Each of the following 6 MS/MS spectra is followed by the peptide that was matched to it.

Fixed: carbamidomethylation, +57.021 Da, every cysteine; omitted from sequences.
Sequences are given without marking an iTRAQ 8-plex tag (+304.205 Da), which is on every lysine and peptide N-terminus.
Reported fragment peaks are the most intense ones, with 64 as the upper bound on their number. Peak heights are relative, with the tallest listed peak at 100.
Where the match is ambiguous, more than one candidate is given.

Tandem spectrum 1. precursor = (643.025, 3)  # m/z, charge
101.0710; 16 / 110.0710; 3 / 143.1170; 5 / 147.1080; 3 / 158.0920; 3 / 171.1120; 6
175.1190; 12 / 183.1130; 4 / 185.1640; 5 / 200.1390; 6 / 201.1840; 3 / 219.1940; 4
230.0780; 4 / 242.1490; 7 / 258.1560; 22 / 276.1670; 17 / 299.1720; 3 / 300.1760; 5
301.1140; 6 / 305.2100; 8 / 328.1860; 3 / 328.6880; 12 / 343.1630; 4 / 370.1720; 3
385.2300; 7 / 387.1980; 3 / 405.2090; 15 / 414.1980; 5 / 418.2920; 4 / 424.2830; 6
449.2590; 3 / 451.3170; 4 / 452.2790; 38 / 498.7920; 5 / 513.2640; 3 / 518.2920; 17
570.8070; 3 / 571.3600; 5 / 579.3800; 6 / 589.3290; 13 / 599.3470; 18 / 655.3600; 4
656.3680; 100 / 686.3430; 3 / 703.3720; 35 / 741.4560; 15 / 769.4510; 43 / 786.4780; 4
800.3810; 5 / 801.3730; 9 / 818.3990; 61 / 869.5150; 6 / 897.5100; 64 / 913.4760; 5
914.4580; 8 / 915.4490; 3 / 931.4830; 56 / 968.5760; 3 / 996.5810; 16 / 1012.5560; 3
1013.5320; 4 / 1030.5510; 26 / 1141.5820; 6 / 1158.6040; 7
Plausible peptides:
* FFGLQVLDNAIQ(+0.98)TR (high, 99%)
Calculated mass: 1926.0518 Da; Bonds covered: 13 of 13; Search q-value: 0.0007; From protein: Exportin-1 (PTTT1_LOCUS33300, A0A8J9X6S1)
Fragment matches: 175.1190 -> y1, 276.1670 -> y2, 405.2090 -> y3, 518.2920 -> y4, 589.3290 -> y5, 703.3720 -> y6, 818.3990 -> y7, 931.4830 -> y8, 1030.5510 -> y9, 1158.6040 -> y10, 452.2790 -> b1, 599.3470 -> b2, 656.3680 -> b3, 769.4510 -> b4, 897.5100 -> b5, 996.5810 -> b6, 158.0920 -> y1-NH3, 258.1560 -> y2-H2O, 387.1980 -> y3-H2O, 686.3430 -> y6-NH3, 800.3810 -> y7-H2O, 801.3730 -> y7-NH3, 913.4760 -> y8-H2O, 914.4580 -> y8-NH3, 1013.5320 -> y9-NH3, 1141.5820 -> y10-NH3, 570.8070 -> y10-H2O²⁺, 424.2830 -> a1, 571.3600 -> a2, 741.4560 -> a4, 869.5150 -> a5, 143.1170 -> GL-CO internal, 171.1120 -> GL internal, 230.0780 -> DN internal, 242.1490 -> LQ internal, 299.1720 -> GLQ internal, 301.1140 -> DNA internal, 328.1860 -> VLD internal, 343.1630 -> LDN internal, 414.1980 -> LDNA internal, 101.0710 -> imm. Q, 305.2100 -> tag ion

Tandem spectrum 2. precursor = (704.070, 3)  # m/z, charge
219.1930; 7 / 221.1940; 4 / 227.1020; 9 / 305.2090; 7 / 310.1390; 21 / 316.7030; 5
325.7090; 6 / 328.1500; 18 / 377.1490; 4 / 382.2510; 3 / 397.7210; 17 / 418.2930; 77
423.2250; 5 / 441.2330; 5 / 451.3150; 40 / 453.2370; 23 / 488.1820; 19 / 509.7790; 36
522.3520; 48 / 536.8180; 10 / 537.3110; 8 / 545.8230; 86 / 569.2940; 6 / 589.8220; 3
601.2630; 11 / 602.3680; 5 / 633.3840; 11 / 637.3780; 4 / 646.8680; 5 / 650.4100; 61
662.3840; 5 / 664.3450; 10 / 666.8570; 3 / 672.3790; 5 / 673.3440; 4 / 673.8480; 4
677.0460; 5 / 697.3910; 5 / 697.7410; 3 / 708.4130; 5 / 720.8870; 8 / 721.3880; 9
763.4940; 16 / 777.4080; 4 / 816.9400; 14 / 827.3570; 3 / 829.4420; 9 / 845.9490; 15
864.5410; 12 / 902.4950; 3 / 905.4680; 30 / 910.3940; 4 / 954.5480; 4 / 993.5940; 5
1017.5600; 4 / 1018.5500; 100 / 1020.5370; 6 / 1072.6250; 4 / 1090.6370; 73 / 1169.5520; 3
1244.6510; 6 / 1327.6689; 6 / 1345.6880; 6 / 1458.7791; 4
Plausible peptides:
* LPM(+15.99)DQLPETIQAK at M+2 (fairly high, 95%)
Calculated mass: 2107.1809 Da; Bonds covered: 11 of 12; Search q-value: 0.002; From protein: Helicase-associated domain-containing protein (PHATRDRAFT_44894, B7FW16)
Fragment matches: 451.3150 -> y1, 522.3520 -> y2, 650.4100 -> y3, 325.7090 -> y3²⁺, 763.4940 -> y4, 382.2510 -> y4²⁺, 864.5410 -> y5, 993.5940 -> y6, 1090.6370 -> y7, 545.8230 -> y7²⁺, 602.3680 -> y8²⁺, 845.9490 -> y12²⁺, 418.2930 -> b1, 662.3840 -> b3, 777.4080 -> b4, 905.4680 -> b5, 1018.5500 -> b6, 1244.6510 -> b8, 1345.6880 -> b9, 1458.7791 -> b10, 633.3840 -> y3-NH3, 1072.6250 -> y7-H2O, 536.8180 -> y7-H2O²⁺, 537.3110 -> y7-NH3²⁺, 954.5480 -> b6-CH4SO, 1327.6689 -> b9-H2O, 697.3910 -> precursor-H2O³⁺, 227.1020 -> PE internal, 310.1390 -> PET-H2O internal, 328.1500 -> PET internal, 441.2330 -> LPET internal, 488.1820 -> PM(+15.99)DQ internal, 569.2940 -> PETIQ internal, 601.2630 -> PM(+15.99)DQL internal, 305.2090 -> tag ion

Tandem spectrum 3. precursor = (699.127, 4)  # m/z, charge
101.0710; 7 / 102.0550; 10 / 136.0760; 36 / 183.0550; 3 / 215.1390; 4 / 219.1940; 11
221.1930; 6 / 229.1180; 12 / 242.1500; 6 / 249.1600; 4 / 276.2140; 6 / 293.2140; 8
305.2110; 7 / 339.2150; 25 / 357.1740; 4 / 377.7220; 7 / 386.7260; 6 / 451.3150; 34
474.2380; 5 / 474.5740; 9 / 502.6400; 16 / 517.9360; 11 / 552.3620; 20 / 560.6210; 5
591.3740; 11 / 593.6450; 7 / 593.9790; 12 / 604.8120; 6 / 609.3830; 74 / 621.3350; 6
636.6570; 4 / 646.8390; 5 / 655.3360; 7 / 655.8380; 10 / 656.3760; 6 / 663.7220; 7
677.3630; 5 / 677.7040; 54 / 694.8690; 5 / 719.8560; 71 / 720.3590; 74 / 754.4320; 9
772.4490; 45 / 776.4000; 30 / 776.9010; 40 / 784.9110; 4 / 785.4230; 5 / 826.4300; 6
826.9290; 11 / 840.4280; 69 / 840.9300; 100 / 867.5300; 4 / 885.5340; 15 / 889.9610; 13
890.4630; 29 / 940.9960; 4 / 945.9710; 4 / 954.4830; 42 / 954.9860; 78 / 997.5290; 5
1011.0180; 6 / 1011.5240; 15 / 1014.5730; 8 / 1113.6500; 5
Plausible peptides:
* AGLRDDEFTELQVELYGTK at M+1 (high, 99%)
Calculated mass: 2791.4853 Da; Bonds covered: 11 of 18; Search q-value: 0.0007; From protein: ABC transporter (PHATRDRAFT_44398, B7FTY8)
Fragment matches: 451.3150 -> y1, 552.3620 -> y2, 609.3830 -> y3, 772.4490 -> y4, 386.7260 -> y4²⁺, 885.5340 -> y5, 1014.5730 -> y6, 1113.6500 -> y7, 604.8120 -> b8²⁺, 655.3360 -> b9²⁺, 719.8560 -> b10²⁺, 776.4000 -> b11²⁺, 840.4280 -> b12²⁺, 889.9610 -> b13²⁺, 954.4830 -> b14²⁺, 1011.0180 -> b15²⁺, 591.3740 -> y3-H2O, 754.4320 -> y4-H2O, 377.7220 -> y4-H2O²⁺, 867.5300 -> y5-H2O, 945.9710 -> b14-NH3²⁺, 229.1180 -> VE internal, 242.1500 -> LQ internal, 357.1740 -> QVE internal, 101.0710 -> imm. Q, 102.0550 -> imm. E, 136.0760 -> imm. Y, 305.2110 -> tag ion, 655.8380 -> b9²⁺ iso1, 720.3590 -> b10²⁺ iso1, 776.9010 -> b11²⁺ iso1, 840.9300 -> b12²⁺ iso1, 890.4630 -> b13²⁺ iso1, 954.9860 -> b14²⁺ iso1, 1011.5240 -> b15²⁺ iso1

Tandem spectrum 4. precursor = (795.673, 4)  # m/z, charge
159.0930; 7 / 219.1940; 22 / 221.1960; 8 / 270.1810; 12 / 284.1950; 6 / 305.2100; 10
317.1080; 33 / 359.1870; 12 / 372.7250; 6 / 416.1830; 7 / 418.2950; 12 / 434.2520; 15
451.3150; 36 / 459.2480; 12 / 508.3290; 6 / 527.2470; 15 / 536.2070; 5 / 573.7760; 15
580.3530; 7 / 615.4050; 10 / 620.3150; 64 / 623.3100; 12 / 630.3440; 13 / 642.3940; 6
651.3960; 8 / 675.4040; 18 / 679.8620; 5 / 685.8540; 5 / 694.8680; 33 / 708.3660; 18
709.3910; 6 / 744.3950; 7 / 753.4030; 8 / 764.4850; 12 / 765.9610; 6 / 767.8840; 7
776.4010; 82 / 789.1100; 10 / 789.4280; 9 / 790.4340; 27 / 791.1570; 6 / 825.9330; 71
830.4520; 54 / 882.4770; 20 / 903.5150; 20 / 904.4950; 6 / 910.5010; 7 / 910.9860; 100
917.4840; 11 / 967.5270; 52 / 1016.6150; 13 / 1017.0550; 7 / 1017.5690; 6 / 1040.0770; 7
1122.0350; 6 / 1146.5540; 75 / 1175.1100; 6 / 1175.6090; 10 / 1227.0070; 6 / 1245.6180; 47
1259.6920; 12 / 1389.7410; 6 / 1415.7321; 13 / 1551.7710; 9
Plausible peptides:
* EGQ(+0.98)PISGGDVIGIVYENELIDSHK at M+1 (fairly high, 90%)
Calculated mass: 3177.6655 Da; Bonds covered: 17 of 23; From protein: H(+)-transporting two-sector ATPase (PTTT1_LOCUS9686, A0A8J9X105)
Fragment matches: 451.3150 -> y1, 675.4040 -> y3, 790.4340 -> y4, 903.5150 -> y5, 1016.6150 -> y6, 1259.6920 -> y8, 630.3440 -> y8²⁺, 694.8680 -> y9²⁺, 1551.7710 -> y10, 776.4010 -> y10²⁺, 825.9330 -> y11²⁺, 882.4770 -> y12²⁺, 910.9860 -> y13²⁺, 967.5270 -> y14²⁺, 1017.0550 -> y15²⁺, 1175.1100 -> y19²⁺, 434.2520 -> b1, 620.3150 -> b3, 830.4520 -> b5, 917.4840 -> b6, 1146.5540 -> b9, 1245.6180 -> b10, 1415.7321 -> b12, 685.8540 -> y9-H2O²⁺, 767.8840 -> y10-NH3²⁺, 791.1570 -> precursor-NH3⁴⁺, 270.1810 -> VIG internal, 284.1950 -> IGI internal, 317.1080 -> SGGD internal, 527.2470 -> PISGGD internal, 305.2100 -> tag ion, 1175.6090 -> y19²⁺ iso1

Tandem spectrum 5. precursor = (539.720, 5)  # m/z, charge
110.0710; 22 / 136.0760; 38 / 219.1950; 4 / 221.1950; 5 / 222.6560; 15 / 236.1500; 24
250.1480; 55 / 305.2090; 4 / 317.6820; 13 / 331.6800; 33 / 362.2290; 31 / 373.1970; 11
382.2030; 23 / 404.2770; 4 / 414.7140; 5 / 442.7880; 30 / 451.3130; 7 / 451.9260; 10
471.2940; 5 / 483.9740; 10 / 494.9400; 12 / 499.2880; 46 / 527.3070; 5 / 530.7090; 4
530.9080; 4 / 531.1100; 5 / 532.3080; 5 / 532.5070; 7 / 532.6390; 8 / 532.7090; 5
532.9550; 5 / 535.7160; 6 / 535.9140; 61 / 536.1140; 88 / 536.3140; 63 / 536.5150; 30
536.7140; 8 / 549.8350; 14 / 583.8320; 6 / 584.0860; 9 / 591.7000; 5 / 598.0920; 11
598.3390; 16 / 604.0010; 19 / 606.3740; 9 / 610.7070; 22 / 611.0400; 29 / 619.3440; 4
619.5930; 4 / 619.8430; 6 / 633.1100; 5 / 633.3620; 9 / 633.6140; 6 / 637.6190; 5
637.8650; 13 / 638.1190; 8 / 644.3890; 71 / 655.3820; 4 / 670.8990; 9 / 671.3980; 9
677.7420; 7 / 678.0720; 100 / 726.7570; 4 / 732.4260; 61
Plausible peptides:
* GHYTTGKEIVDLVLDRIR at M+1 (high, 99%)
Calculated mass: 2692.5486 Da; Bonds covered: 11 of 17; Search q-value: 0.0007; From protein: Tubulin alpha chain (Q5G916)
Fragment matches: 222.6560 -> y3²⁺, 442.7880 -> y7²⁺, 549.8350 -> y9²⁺, 606.3740 -> y10²⁺, 670.8990 -> y11²⁺, 591.7000 -> y12³⁺, 610.7070 -> y13³⁺, 644.3890 -> y14³⁺, 678.0720 -> y15³⁺, 732.4260 -> y16³⁺, 362.2290 -> b1, 499.2880 -> b2, 250.1480 -> b2²⁺, 331.6800 -> b3²⁺, 382.2030 -> b4²⁺, 451.9260 -> b7³⁺, 494.9400 -> b8³⁺, 532.6390 -> b9³⁺, 604.0010 -> b11³⁺, 655.3820 -> y5-NH3, 373.1970 -> b4-H2O²⁺, 471.2940 -> a2, 535.9140 -> precursor-H2O⁵⁺, 536.1140 -> precursor-NH3⁵⁺, 110.0710 -> imm. H, 136.0760 -> imm. Y, 305.2090 -> tag ion, 536.3140 -> precursor-NH3⁵⁺ iso1, 536.5150 -> precursor-NH3⁵⁺ iso2, 536.7140 -> precursor-NH3⁵⁺ iso3, 611.0400 -> y13³⁺ iso1, 671.3980 -> y11²⁺ iso1

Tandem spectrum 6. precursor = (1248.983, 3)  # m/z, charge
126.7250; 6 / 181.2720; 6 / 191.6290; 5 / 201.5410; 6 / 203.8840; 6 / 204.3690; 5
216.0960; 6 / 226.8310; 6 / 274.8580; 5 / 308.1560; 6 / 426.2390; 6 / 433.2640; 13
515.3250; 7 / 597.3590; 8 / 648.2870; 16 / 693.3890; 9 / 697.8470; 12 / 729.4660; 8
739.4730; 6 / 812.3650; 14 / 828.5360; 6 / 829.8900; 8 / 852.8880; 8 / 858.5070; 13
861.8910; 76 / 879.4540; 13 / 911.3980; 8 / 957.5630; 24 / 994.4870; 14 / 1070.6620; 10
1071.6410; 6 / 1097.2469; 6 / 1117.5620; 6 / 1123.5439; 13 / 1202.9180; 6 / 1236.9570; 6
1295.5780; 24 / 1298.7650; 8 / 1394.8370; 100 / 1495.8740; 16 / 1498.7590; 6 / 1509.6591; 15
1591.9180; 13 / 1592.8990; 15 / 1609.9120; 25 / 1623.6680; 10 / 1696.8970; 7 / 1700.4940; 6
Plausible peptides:
* QM(+15.99)LGEDEGDVDNVVEALNTPGGLIVETLLNIR at M+1 (fairly high, 90%)
Calculated mass: 3742.9242 Da; Bonds covered: 15 of 31; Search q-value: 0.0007; From protein: ABC transporter (PHATRDRAFT_21548, B7G341)
Fragment matches: 515.3250 -> y4, 729.4660 -> y6, 858.5070 -> y7, 957.5630 -> y8, 1070.6620 -> y9, 1394.8370 -> y13, 1495.8740 -> y14, 1609.9120 -> y15, 433.2640 -> b1, 693.3890 -> b3, 879.4540 -> b5, 994.4870 -> b6, 1123.5439 -> b7, 1295.5780 -> b9, 1509.6591 -> b11, 1591.9180 -> y15-H2O, 1592.8990 -> y15-NH3, 216.0960 -> NT internal

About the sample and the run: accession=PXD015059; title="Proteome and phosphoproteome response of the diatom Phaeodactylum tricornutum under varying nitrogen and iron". The sample is from Phaeodactylum tricornutum. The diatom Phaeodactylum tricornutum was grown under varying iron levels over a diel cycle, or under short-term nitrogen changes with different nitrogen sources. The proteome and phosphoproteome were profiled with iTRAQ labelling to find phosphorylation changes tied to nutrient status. Proteins were proteolysed with trypsin. Tandem mass spectra were obtained on LTQ Orbitrap Velos.